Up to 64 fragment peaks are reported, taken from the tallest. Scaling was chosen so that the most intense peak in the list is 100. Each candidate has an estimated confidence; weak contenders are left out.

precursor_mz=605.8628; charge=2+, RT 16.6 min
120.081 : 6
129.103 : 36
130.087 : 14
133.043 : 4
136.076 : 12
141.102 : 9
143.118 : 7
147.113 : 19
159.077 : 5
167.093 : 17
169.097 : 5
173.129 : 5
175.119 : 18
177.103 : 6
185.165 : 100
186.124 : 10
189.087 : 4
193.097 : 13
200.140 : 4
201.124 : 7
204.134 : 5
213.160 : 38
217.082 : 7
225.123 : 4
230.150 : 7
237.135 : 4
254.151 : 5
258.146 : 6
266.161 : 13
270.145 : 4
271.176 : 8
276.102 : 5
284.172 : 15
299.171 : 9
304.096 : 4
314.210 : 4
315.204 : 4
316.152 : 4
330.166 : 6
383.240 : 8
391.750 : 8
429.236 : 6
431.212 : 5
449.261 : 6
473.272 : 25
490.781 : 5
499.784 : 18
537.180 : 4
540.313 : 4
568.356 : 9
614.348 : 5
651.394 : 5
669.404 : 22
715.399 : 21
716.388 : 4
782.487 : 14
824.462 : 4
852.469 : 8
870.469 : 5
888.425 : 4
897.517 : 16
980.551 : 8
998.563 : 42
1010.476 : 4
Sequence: LVTDLTK[+57.0215]VHK [75%]
Neutral mass: 1209.711 Da
Explained peaks: 185.165 a(2), 998.563 y(8), 213.160 b(2), 129.103 y(1)-H2O, 669.404 y(5), 147.113 y(1), 499.784 y(8)²⁺, 897.517 y(7), 284.172 y(2), 782.487 y(6), 130.087 y(1)-NH3, 266.161 y(2)-H2O, 568.356 y(4), 391.750 y(6)²⁺, 980.551 y(8)-H2O, 383.240 y(3), 201.124 internal VT, 217.082 internal TD, 429.236 b(4), 449.261 y(7)²⁺, 330.166 internal TDL, 651.394 y(5)-H2O, 431.212 internal TDLT, 490.781 y(8)-H2O²⁺, 173.129 internal VT-CO, 316.152 internal VTD, 189.087 internal TD-CO, 237.135 internal VH, 314.210 b(3), 540.313 y(9)-H2O²⁺

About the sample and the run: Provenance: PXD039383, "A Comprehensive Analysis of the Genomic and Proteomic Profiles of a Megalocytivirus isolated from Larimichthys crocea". Origin (species): Megalocytivirus sp. The sample: strain: FD201807; material: supernatant of virus-infected cells; genome: OQ475017. The peptides result from digestion with trypsin. Spectra were acquired by HCD fragmentation; the instrument was Q Exactive HF.